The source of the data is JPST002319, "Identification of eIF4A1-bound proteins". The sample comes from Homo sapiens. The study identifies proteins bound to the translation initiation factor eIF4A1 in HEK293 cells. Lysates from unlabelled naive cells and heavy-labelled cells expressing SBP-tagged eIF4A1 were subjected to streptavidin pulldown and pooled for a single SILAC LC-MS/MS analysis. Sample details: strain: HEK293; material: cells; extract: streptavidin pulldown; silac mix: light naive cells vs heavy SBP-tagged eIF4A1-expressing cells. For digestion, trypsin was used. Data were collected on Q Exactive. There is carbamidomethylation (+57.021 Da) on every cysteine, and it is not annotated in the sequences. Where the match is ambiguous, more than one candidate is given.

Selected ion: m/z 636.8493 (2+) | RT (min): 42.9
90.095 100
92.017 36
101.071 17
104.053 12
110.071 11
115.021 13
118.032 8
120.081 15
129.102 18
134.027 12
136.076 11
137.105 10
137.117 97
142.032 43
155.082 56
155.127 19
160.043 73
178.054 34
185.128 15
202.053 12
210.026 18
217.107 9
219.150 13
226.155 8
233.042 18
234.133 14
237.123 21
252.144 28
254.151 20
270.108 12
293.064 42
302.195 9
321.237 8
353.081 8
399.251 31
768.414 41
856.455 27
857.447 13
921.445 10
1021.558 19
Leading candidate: K(+8)DPGVPNSAPFK(+8)
How sure: 0.85
Runners-up: other (0.15)
PTMs: a heavy SILAC label on K1 and a heavy SILAC label on K12
Elemental formula: C45[13C]12H89N11[15N]4O17
Calculated mass: 1271.6845 Da
Mass error: -0.3 ppm
Intensity explained: 31%
Backbone bonds with an ion: 5 of 11
From protein: Guanine nucleotide-binding protein-like 3 (GNL3, Q9BVP2)
Protein positions: 46-57
Protein's organism: Homo sapiens
Observed mass: 1271.684 Da
Stretches of unproven order: K1-D2, P3-V5, P6-A9
Ion assignments:
ion	m/z
imm. F	120.081
y1-H2O+	137.117
y1+	155.127
b2-H2O+	234.133
b2+	252.144
internal-PGV	254.151
internal-DPG	270.108
y2+	302.195
y3+	399.251
y7+	768.414
y10+	1021.558